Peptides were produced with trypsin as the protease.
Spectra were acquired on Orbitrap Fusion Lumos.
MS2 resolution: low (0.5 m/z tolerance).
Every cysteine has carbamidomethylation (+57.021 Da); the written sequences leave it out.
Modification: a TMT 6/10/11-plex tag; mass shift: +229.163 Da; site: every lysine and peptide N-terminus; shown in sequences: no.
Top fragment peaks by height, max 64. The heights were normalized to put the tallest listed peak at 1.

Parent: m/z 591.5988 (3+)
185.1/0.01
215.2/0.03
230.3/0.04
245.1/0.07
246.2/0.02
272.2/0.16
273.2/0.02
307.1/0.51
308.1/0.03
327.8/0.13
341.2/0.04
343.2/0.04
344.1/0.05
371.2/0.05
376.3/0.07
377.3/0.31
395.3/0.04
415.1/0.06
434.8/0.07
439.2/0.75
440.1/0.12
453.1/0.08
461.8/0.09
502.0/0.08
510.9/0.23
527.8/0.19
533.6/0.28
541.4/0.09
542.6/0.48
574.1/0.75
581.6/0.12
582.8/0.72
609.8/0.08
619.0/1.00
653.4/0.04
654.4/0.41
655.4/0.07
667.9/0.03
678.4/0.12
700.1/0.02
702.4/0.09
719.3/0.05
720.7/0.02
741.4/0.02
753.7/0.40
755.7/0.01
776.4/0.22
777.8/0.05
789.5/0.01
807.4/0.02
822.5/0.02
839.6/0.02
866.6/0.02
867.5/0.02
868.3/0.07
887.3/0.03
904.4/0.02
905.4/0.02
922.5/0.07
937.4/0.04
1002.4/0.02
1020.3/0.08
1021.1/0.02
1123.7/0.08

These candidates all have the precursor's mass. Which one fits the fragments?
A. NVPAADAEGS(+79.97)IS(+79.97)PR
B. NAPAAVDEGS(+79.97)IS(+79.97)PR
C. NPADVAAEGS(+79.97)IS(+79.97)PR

Candidate B. Tally of matched b and y ions: 9 for A, 13 for B and 9 for C.

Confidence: 99%
Ions assigned: y2 = 272.2, b5 2+ = 327.8, y3-H3PO4 = 341.2, b6 2+ = 377.3, b2 = 415.1, b7 2+ = 434.8, y3 = 439.2, y3 13C = 440.1, y7 2+ = 453.1, y8-H3PO4 2+ = 461.8, y8-H2O 2+ or y8-NH3 2+ = 502.0, y8 2+ = 510.9, b9 2+ = 527.8, b11-H3PO4 2+ = 619.0, b5 = 654.4, b5 13C = 655.4, b11 2+ = 667.9, y6-H3PO4 = 678.4, b12-H3PO4 2+ = 702.4, y5 = 719.3, b6 = 753.7, y6 = 776.4, y7-H3PO4 = 807.4, y7-H2O = 887.3, y7 = 905.4, y8 = 1020.3, b10-H3PO4 = 1123.7